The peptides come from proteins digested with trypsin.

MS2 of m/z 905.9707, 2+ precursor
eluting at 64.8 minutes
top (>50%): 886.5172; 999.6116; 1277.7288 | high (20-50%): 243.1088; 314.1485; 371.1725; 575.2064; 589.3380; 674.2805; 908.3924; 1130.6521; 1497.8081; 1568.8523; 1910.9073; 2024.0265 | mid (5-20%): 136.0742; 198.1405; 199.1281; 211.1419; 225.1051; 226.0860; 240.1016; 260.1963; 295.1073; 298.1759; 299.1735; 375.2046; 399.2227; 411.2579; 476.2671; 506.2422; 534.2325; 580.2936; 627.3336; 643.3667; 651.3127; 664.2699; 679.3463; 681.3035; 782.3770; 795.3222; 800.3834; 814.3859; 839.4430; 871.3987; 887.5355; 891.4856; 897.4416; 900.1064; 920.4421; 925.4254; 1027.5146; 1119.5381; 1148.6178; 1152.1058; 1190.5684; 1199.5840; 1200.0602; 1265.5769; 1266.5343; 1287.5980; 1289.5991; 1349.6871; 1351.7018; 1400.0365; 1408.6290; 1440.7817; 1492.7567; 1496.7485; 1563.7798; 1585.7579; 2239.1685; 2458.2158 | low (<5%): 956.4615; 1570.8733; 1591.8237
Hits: {"NQAGYFMLPTVITDIK": "confident"}
Modifications: none; Molecular formula: C83H131N19O24S; Calculated monoisotopic mass: 1809.9335 Da; Precursor error: -3.7 ppm; Cleavages seen: 9 of 15; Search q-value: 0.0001; Observed mass: 1809.927 Da
Peak annotations:
260.1963 y2
476.2671 y4
886.5172 y8
999.6116 y9
1130.6521 y10
1277.7288 y11
1440.7817 y12
1497.8081 y13
1568.8523 y14
243.1088 b2
314.1485 b3
371.1725 b4
534.2325 b5
681.3035 b6
925.4254 b8
226.0860 b2-NH3
664.2699 b6-NH3
795.3222 b7-NH3
908.3924 b8-NH3
298.1759 PTV internal
627.3336 PTVITD internal
136.0742 immonium Y